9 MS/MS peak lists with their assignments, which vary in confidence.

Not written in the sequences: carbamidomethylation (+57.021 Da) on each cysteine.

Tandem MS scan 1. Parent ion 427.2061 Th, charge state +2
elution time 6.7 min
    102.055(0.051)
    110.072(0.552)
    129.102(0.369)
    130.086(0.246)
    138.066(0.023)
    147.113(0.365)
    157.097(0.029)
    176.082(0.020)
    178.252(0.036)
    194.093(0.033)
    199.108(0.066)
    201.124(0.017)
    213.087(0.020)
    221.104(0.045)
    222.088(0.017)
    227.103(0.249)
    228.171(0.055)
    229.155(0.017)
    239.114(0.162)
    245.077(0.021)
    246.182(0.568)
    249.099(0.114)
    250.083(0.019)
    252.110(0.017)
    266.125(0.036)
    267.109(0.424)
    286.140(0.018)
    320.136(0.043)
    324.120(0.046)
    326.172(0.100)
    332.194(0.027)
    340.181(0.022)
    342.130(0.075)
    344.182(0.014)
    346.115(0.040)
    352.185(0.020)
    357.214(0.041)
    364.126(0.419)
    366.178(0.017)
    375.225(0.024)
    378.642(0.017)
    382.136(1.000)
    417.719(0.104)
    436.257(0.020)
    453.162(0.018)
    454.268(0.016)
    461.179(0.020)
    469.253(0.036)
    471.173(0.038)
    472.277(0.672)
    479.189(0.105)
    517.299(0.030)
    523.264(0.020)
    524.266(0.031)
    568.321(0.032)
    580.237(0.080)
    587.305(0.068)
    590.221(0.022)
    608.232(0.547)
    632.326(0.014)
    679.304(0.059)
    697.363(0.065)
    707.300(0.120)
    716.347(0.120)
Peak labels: 102.055: immonium E; 110.072: immonium H; 129.102: y1-H2O; 130.086: y1-NH3; 147.113: y1; 199.108: int(PE-CO); 213.087: int(DP); 227.103: int(PE); 228.171: y2-H2O; 229.155: y2-NH3; 239.114: a2; 245.077: int(ED); 246.182: y2; 249.099: b2-H2O; 267.109: b2; 324.120: int(EDP-H2O); 326.172: int(PEV); 342.130: int(EDP); 357.214: y3-H2O; 364.126: b3-H2O; 375.225: y3; 382.136: b3; 454.268: y4-H2O; 461.179: b4-H2O; 471.173: int(EDPE); 472.277: y4; 479.189: b4; 580.237: a5; 587.305: y5; 590.221: b5-H2O; 608.232: b5; 679.304: a6; 707.300: b6; 716.347: y6
Proposed sequence: HEDPEVK
Confidence: 99%
Alternatives: none found
Mods: none
Chemical formula: C36H56N10O14

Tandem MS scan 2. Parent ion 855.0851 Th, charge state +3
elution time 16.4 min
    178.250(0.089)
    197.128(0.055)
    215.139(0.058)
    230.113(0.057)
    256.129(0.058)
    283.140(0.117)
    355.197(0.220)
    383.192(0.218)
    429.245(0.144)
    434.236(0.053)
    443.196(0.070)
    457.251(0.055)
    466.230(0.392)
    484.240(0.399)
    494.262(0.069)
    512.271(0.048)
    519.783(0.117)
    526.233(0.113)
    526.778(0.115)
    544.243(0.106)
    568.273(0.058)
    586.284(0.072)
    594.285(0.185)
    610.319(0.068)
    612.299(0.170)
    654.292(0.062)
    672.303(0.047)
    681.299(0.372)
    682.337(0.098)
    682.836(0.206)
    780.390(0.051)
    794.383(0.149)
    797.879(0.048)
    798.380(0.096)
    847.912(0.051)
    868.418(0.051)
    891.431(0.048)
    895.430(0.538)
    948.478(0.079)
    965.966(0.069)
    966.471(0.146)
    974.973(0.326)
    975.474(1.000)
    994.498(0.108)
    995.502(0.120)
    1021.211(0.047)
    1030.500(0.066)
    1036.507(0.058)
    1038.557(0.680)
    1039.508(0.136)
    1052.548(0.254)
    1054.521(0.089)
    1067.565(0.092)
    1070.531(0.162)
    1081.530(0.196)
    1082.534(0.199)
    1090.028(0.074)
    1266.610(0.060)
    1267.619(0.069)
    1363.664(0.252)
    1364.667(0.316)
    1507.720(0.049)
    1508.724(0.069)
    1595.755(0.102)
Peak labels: 197.128: b2; 355.197: b4; 544.243: y10(2+); 868.418: y15(2+); 965.966: b19-NH3(2+); 966.471: b19-NH3(2+)+i; 1052.548: b11
Proposed sequence: VPTGGVEEGLLERHSNGSQSQHSR as its M+2 isotope
Confidence: 25%
Alternatives: VPTGGVEEGLLERHSN[+0.9840]GSQSQHSR as its M+1 isotope (prob. 20%); anything else (prob. 55%)
The 1 Da shift has two readings: isotope or deamidation.

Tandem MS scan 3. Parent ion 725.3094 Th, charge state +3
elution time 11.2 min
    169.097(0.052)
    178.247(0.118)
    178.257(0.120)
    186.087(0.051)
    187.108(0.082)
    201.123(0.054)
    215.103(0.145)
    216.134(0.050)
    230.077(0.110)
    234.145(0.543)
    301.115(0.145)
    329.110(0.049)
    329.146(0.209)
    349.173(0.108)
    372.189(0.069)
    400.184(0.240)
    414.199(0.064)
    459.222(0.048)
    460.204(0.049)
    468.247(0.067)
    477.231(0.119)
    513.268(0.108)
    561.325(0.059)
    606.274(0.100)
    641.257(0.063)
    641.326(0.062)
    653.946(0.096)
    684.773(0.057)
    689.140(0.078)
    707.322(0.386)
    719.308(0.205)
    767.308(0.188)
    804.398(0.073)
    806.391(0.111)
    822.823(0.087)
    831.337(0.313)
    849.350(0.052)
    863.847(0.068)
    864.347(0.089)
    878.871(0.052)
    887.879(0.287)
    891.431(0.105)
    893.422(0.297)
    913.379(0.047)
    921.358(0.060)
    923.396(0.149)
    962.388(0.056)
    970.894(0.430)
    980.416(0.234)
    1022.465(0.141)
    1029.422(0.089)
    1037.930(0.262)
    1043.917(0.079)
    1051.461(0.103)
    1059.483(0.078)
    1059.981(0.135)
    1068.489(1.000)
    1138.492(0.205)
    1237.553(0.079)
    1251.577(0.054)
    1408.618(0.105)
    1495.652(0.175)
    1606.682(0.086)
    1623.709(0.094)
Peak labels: -
Proposed sequence: unassigned

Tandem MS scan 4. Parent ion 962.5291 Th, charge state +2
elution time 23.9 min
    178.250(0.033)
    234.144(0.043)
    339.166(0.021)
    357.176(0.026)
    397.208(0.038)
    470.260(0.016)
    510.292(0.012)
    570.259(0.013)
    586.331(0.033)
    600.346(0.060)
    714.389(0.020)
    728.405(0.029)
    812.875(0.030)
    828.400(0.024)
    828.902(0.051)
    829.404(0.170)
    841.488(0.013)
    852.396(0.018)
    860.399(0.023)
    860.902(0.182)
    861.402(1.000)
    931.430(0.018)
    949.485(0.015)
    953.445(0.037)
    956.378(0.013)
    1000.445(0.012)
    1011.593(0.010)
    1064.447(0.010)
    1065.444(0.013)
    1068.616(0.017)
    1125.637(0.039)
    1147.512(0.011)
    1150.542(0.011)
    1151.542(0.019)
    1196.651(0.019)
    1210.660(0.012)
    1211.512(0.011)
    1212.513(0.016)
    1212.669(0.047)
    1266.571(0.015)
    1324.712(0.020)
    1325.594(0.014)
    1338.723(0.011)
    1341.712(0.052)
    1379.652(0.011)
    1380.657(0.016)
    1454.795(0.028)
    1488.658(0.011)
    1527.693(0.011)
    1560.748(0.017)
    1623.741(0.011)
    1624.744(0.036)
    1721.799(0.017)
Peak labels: 339.166: b3-H2O; 357.176: b3; 470.260: b4; 600.346: y6; 728.405: y7; 841.488: y8; 1011.593: y10; 1068.616: y11; 1125.637: y12; 1196.651: b12; 1324.712: b13; 1454.795: y15
Proposed sequence: EVQLVETGGGLIQPGGSLR[+14.0157]
Confidence: 35%
Alternatives: anything else (prob. 65%)

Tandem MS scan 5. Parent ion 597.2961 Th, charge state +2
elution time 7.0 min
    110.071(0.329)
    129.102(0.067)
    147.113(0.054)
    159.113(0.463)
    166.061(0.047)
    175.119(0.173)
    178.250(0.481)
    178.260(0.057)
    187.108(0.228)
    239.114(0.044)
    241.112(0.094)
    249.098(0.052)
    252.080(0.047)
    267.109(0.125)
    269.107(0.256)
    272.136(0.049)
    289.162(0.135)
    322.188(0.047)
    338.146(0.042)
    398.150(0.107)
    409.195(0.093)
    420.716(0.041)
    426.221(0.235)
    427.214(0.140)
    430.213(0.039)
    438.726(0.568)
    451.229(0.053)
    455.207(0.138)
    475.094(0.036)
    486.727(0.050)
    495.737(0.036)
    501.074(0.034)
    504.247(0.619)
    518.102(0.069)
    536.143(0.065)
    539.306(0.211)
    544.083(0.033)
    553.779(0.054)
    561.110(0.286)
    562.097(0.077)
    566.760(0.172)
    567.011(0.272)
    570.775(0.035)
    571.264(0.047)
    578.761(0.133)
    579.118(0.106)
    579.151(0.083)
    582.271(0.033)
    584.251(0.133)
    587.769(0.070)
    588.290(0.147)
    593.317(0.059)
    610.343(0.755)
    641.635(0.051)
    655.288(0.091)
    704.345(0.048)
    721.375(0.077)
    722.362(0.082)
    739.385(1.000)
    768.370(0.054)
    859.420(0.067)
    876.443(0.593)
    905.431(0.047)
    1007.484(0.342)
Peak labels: 110.071: immonium H; 159.113: a2; 175.119: y1; 187.108: b2; 239.114: int(HE-CO); 241.112: int(MH-CO); 249.098: int(HE-H2O); 267.109: int(HE); 269.107: int(MH); 272.136: y2-NH3; 289.162: y2; 322.188: int(ALH); 338.146: int(HEA); 398.150: int(MHE); 409.195: y3-NH3; 426.221: y3; 427.214: a4; 430.213: y7-NH3(2+); 438.726: y7(2+); 451.229: int(HEAL); 455.207: b4; 495.737: y8-NH3(2+); 504.247: y8(2+); 539.306: y4; 553.779: y9(2+); 584.251: b5; 588.290: precursor-H2O(2+); 593.317: y5-NH3; 610.343: y5; 655.288: b6; 721.375: y6-H2O; 722.362: y6-NH3; 739.385: y6; 768.370: b7; 859.420: y7-NH3; 876.443: y7; 905.431: b8; 1007.484: y8
Proposed sequence: SVMHEALHNR
Confidence: 99%
Alternatives: none found
Mods: none
Chemical formula: C49H80N18O15S
Source protein: Immunoglobulin heavy constant gamma 3 (IGHG3, P01860)

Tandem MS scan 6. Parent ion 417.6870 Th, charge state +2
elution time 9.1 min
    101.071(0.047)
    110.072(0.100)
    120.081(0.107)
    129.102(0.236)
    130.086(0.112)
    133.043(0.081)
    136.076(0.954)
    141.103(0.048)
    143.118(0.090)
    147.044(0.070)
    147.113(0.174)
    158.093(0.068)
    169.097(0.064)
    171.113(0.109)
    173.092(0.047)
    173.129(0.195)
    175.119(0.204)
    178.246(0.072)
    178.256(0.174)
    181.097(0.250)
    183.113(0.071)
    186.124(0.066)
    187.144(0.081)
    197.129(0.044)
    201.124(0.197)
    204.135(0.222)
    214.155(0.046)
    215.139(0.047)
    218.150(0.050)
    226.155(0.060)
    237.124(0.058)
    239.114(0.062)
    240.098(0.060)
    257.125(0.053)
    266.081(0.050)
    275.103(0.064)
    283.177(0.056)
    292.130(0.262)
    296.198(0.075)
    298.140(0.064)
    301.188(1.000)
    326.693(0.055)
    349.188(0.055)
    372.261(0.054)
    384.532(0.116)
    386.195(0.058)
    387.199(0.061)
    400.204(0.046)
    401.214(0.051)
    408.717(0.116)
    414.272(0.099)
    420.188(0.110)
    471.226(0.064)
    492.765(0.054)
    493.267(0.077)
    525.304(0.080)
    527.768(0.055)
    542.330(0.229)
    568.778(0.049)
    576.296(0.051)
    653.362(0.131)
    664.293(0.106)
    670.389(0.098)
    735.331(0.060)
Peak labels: -
Proposed sequence: unidentified

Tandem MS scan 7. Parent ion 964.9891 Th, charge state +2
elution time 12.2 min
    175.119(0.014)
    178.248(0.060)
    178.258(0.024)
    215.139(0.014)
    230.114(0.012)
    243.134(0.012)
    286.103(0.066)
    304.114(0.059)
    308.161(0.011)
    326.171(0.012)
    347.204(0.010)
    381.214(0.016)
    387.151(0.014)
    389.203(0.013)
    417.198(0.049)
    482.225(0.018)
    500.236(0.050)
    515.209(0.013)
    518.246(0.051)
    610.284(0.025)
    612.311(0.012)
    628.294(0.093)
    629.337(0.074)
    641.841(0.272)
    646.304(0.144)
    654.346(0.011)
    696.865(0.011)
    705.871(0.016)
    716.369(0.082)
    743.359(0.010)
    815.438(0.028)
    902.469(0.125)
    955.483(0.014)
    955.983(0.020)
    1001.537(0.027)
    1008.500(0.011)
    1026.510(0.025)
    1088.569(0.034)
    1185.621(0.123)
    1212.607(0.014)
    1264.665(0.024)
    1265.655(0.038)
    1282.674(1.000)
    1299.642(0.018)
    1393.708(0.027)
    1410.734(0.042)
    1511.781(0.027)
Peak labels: 175.119: y1; 326.171: b3-H2O; 716.369: b6; 815.438: b7; 902.469: b8; 955.483: precursor-H2O(2+); 955.983: precursor-NH3(2+); 1008.500: y7-H2O; 1026.510: y7; 1212.607: b10
Proposed sequence: TELPQFVSYFQQRER as its M+1 isotope
Confidence: 60%
Alternatives: anything else (prob. 40%)

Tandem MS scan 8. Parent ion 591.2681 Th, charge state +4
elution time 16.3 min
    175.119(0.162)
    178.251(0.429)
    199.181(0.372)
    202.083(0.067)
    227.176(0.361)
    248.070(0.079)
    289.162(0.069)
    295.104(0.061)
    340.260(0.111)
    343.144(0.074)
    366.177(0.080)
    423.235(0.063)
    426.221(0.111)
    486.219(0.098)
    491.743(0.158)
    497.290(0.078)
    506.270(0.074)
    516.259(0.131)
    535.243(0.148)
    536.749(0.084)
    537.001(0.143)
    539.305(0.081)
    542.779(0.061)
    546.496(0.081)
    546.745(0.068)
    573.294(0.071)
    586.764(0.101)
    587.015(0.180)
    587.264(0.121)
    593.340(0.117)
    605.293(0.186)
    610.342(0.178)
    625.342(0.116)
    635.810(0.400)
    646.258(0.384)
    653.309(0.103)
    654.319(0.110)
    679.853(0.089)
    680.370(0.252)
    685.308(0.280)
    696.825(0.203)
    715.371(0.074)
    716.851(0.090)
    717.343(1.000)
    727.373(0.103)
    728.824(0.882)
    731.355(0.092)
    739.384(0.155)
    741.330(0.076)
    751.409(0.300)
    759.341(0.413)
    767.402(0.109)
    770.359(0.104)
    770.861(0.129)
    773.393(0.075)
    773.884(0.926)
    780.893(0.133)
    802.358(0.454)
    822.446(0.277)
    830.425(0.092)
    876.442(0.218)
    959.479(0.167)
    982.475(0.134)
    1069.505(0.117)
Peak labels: 175.119: y1; 289.162: y2; 426.221: y3; 486.219: y12(3+); 535.243: y13(3+); 536.749: y18(4+); 537.001: y18(4+)+i; 539.305: y4; 573.294: y10-CH4SO(2+); 586.764: precursor-H2O(4+); 587.015: precursor-NH3(4+); 587.264: precursor-NH3(4+)+i; 605.293: y10(2+); 610.342: y5; 646.258: b5; 653.309: y11-CH4SO(2+); 685.308: y11(2+); 696.825: y12-CH4SO(2+); 728.824: y12(2+); 739.384: y6; 741.330: b6-H2O; 759.341: b6; 770.359: y13-CH4SO(2+); 770.861: y13-CH4SO(2+)+i; 802.358: y13(2+); 876.442: y7; 959.479: y8-CH4SO
Proposed sequence: W[+31.9898]QQGNIFSCSVM[+15.9949]HEALHNR
Confidence: 85%
Alternatives: anything else (prob. 15%)
Mods: dioxidation on W1 and oxidation on M12
Chemical formula: C99H148N32O32S2
Source protein: Immunoglobulin heavy constant gamma 3 (IGHG3, P01860)

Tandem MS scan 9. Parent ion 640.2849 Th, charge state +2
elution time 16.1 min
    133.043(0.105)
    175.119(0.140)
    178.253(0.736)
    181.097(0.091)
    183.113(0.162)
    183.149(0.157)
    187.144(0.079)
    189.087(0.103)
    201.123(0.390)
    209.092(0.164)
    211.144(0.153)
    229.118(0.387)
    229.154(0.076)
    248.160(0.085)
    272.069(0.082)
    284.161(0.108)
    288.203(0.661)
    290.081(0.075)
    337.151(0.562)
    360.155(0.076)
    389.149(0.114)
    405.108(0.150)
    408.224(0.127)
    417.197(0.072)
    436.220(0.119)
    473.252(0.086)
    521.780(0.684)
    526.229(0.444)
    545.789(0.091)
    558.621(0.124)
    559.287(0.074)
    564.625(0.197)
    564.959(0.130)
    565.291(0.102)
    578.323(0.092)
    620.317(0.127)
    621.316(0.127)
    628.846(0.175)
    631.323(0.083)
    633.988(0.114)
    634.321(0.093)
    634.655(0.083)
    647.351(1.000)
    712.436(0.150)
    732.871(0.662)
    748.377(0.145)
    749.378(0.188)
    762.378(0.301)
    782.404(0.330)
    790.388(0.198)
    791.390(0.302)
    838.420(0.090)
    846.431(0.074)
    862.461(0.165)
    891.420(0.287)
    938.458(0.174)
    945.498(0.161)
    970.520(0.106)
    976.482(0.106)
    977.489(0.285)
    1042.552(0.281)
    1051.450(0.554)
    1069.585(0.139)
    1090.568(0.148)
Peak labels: 133.043: immonium C(cam); 175.119: y1; 201.123: a2; 229.118: b2; 288.203: y2; 360.155: int(DPF); 389.149: b3; 405.108: int(CED); 526.229: y8(2+); 647.351: y5; 762.378: y6; 891.420: y7; 1051.450: y8
Proposed sequence: VECEDPFDLR
Confidence: 99%
Alternatives: none found
Mods: only the fixed ones
Chemical formula: C54H82N14O20S
Source protein: CD5 antigen-like (CD5L, O43866)

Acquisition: Biological source: Homo sapiens. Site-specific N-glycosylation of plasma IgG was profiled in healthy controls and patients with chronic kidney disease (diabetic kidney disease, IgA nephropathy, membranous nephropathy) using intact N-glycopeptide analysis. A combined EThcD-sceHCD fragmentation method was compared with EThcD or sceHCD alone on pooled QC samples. The digestion used trypsin. Run on Orbitrap Fusion Lumos, fragmented with HCD.